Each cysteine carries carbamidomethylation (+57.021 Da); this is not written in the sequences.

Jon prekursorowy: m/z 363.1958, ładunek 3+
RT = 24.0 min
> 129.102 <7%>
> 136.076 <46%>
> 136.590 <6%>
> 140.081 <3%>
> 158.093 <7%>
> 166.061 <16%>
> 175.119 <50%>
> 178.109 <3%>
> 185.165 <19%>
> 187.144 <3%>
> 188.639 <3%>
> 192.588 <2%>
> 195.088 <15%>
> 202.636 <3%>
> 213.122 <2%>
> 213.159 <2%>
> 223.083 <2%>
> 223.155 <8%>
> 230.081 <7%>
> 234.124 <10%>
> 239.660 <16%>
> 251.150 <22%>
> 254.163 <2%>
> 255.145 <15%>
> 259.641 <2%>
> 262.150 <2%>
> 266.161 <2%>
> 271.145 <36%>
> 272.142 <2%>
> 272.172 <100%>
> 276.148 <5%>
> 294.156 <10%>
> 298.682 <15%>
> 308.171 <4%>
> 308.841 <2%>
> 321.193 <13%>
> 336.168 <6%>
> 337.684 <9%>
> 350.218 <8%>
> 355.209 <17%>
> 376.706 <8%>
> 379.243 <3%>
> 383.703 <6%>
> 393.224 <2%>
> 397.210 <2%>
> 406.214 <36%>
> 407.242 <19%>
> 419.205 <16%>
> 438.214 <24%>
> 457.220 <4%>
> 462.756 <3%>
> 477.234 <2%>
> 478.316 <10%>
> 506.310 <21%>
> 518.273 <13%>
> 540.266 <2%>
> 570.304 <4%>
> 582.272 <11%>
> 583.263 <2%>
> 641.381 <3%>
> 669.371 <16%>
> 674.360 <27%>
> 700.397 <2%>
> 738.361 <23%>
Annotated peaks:
175.12: y1
272.17: y2
136.59: y2++
419.21: y3
582.27: y4
738.36: y6
438.21: y7++
213.16: b2
350.22: b3
407.24: b4
506.31: b5
669.37: b6
158.09: y1-NH3
254.16: y2-H2O
255.15: y2-NH3
355.21: y3-CH4SO
518.27: y4-CH4SO
674.36: y6-CH4SO
406.21: y7-CH4SO++
185.17: a2
379.24: a4
478.32: a5
641.38: a6
195.09: internal-HG
223.16: internal-IH-CO
251.15: internal-IH
294.16: internal-HGV
308.17: internal-IHG
457.22: internal-HGVY
136.08: immonium Y
Interpretation: VIHGVYM[Oxidation]PR (near certain)
Calculated mass: 1086.5644 Da; Explained intensity: 73%; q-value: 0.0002; Protein: Lengsin (LGSN, F1MZE0); Location: 178-186; Order not fixed by the main ion series: V1-I2

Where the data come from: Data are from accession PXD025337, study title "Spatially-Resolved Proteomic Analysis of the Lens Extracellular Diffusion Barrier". The sample comes from Bos taurus. Recorded for this sample: material: lens cortex (laser capture microdissected). Protein digestion was performed with trypsin. Measured on Q Exactive Plus (HCD).